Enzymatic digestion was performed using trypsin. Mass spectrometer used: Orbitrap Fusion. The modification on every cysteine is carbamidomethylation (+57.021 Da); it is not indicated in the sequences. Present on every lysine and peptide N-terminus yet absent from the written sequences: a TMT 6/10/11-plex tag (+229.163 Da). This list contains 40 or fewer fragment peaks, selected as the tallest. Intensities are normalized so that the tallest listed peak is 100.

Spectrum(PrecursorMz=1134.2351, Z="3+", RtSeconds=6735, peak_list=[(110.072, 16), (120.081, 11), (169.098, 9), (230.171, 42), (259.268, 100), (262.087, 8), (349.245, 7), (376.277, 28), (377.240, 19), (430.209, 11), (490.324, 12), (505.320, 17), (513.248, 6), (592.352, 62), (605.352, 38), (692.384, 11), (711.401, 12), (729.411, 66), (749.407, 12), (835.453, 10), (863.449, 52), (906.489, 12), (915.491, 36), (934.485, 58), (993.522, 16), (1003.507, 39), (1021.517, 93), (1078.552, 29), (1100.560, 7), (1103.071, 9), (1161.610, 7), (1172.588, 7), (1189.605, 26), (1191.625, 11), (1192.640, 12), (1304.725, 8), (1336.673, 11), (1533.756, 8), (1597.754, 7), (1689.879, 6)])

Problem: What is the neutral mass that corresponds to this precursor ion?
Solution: 3399.683 Da, the result of (m/z minus 1.00728) times 3.

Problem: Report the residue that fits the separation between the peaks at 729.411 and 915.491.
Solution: Difference 186.080, in line with tryptophan (W) (residue mass 186.079).

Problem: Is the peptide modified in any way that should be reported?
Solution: Yes. What should be reported: oxidation on M13.

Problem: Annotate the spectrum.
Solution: y(1) +K at 376.277; y(2) +E at 505.320; y(3) +S at 592.352; y(4) +H at 729.411; y(5) +W at 915.491; y(6) +Y at 1078.552; y(8) +LL at 1304.725; b(1) +F at 377.240; b(2) +I at 490.324; b(3) +D at 605.352; b(4) +S at 692.384; b(5) +G at 749.407; b(6) +N at 863.449; b(7) +A at 934.485; b(8) +S at 1021.517; b(10) +PA at 1189.605; b(11) +F at 1336.673; b(13) +NM(ox) at 1597.754; y(4)-18 at 711.401; b(8)-18 at 1003.507; b(9)-18 at 1100.560; b(10)-17 at 1172.588; b(13)-64 at 1533.756; a(1) at 349.245; a(6) at 835.453; a(7) at 906.489; a(8) at 993.522; a(10) at 1161.610; int PA at 169.098; int NM(ox) at 262.087; int PAFN at 430.209; imm H at 110.072; imm F at 120.081; intact tag at 230.171

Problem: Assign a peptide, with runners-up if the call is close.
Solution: FIDSGNASPAFNM(ox)ALDEALLYWHSEK 99%